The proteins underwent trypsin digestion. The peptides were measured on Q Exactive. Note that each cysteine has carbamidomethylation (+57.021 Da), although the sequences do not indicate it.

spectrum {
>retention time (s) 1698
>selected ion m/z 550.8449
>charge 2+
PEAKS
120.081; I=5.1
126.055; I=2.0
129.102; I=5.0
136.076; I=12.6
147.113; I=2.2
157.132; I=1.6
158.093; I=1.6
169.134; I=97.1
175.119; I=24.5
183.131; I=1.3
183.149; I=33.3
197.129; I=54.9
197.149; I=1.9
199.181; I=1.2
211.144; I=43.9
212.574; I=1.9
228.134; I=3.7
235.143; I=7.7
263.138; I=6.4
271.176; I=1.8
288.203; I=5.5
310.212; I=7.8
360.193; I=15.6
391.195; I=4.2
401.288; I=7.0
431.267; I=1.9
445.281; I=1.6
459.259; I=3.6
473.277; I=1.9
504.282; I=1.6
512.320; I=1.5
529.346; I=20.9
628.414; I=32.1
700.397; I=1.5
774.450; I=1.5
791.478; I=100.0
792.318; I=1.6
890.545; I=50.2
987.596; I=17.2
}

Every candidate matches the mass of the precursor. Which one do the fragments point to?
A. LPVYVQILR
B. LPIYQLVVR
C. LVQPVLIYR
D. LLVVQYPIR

Best fit: A
Totals of matched b and y ions: 12 for A, 4 for B, 2 for C and 3 for D.

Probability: 0.99
Matched peaks: 136.076 = imm. Y, 158.093 = y1-NH3, 169.134 = internal-PV-CO, 175.119 = y1, 183.149 = a2, 197.129 = internal-PV, 211.144 = b2, 228.134 = internal-VQ, 235.143 = internal-VY-CO, 263.138 = internal-VY, 271.176 = y2-NH3, 288.203 = y2, 310.212 = b3, 360.193 = internal-PVY, 391.195 = internal-YVQ, 401.288 = y3, 445.281 = a4, 459.259 = internal-PVYV, 473.277 = b4, 504.282 = internal-YVQI, 512.320 = y4-NH3, 529.346 = y4, 628.414 = y5, 700.397 = b6, 774.450 = y6-NH3, 791.478 = y6, 890.545 = y7, 987.596 = y8